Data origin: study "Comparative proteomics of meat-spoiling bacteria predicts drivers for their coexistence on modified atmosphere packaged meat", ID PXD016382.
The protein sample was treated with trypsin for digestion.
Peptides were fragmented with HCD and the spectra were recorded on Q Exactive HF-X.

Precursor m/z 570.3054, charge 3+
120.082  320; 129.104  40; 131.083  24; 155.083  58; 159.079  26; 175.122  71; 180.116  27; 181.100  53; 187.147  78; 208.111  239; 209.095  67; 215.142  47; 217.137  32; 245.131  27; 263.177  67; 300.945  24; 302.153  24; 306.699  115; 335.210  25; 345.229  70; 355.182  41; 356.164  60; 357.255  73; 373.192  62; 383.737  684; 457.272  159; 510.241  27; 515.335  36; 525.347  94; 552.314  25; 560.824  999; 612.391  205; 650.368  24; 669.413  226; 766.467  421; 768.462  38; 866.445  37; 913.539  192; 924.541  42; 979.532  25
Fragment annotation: 175.12 [y1] | 650.37 [y5] | 866.45 [y7] | 979.53 [y8] | 159.08 [b2] | 131.08 [a2]
Candidate: ASDTLELLTDSPYKR
Confidence in the match: 90%
Alternative assignments: none close
Mods: none; Elemental formula: C74H121N19O27; Error: +15.5 ppm; Share of listed intensity explained: 4%; Bonds covered: 5 of 14; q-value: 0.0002; Protein's organism: Carnobacterium maltaromaticum; Precursor neutral mass: 1707.894 Da; Stretches of unproven order: A1-S2, D3-L7, T9-D10, S11-K14